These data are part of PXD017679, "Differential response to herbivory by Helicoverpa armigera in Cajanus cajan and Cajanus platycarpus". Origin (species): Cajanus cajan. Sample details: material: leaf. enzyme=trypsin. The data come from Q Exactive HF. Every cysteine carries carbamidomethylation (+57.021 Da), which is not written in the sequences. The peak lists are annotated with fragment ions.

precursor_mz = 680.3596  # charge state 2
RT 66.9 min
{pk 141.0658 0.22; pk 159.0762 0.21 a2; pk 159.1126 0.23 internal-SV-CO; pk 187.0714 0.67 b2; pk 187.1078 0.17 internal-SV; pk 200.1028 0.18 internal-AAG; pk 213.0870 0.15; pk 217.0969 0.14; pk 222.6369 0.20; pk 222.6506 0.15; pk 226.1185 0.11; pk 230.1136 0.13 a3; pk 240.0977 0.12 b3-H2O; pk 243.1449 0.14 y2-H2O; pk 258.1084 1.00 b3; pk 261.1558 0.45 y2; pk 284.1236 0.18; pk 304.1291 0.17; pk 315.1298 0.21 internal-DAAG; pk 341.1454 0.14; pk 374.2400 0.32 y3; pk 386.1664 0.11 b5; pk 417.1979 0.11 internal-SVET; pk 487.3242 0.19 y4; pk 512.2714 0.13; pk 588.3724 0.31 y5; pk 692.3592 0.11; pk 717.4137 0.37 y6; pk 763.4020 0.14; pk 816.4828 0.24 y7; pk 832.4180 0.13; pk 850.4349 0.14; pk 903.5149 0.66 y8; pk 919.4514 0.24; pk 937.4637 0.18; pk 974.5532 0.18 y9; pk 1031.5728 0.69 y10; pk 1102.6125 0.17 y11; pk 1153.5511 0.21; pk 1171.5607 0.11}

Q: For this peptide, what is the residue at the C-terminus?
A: It is lysine (K).

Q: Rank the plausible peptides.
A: ADAAGASVETLLNK
Estimated confidence: 99%
Other contenders: none close
Likely interfering peptide: KFVESTASSFSVA [z=2] - b6 = 692.3592 | b7 = 763.4020 | b8 = 850.4349 | b9 = 937.4637 | b11 = 1171.5607